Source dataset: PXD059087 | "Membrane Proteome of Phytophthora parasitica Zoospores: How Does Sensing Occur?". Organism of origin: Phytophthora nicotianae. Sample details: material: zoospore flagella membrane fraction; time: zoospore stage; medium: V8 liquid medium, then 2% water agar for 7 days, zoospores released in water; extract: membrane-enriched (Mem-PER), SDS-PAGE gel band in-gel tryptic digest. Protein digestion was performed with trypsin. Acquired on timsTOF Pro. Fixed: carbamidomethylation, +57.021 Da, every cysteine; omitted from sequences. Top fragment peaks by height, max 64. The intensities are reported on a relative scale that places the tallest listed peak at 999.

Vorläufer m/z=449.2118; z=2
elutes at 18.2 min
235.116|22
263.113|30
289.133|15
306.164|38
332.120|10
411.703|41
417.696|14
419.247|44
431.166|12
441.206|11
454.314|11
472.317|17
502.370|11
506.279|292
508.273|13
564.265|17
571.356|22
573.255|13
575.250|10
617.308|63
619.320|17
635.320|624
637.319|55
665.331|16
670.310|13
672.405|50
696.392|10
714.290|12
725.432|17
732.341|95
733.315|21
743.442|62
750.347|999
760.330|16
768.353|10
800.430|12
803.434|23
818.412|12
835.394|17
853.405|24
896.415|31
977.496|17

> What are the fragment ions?
306.164: y2
419.247: y3
506.279: y4
635.320: y5
750.347: y6
289.133: y2-NH3
617.308: y5-H2O
732.341: y6-H2O
733.315: y6-NH3

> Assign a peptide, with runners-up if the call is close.
* FDESIMR [confident]

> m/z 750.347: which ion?
The signal at m/z 750.347 corresponds to y6, namely the last 6 residues (DESIMR), charge 1+.

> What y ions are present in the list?
y2, y3, y4, y5 and y6.

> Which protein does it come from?
H-or Na-translocating F-type (AM587_10006155, A0A0W8C574), residues 138 to 144; number of other genes with the same peptide: 2.